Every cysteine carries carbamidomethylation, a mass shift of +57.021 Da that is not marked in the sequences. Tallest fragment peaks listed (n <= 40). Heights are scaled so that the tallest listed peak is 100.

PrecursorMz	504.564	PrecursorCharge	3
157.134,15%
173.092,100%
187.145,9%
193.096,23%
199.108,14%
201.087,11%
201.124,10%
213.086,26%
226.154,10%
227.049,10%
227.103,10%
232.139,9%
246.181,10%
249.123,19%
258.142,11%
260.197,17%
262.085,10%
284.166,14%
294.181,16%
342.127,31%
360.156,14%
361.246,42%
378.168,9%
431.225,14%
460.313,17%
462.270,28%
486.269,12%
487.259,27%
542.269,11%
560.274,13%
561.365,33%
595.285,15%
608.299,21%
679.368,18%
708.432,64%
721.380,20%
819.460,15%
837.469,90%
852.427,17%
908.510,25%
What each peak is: 294.181 y2 | 608.299 y5 | 721.380 y6 | 852.427 y7 | 262.085 b2
Possible peptides:
1. TCGFGHMLGEQFK | 0.90
Chemical formula: C66H98N18O19S2
Monoisotopic mass: 1510.6697 Da
Explained intensity: 9%
Specificity: one end was not made by the enzyme

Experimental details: Sample source (organism): Cupriavidus metallidurans CH34. Experimental condition: medium: Tris-buffered mineral salt medium with sodium gluconate. Cleavage enzyme: trypsin. The measurements used Orbitrap Exploris 480 as the mass spectrometer and HCD for fragmentation.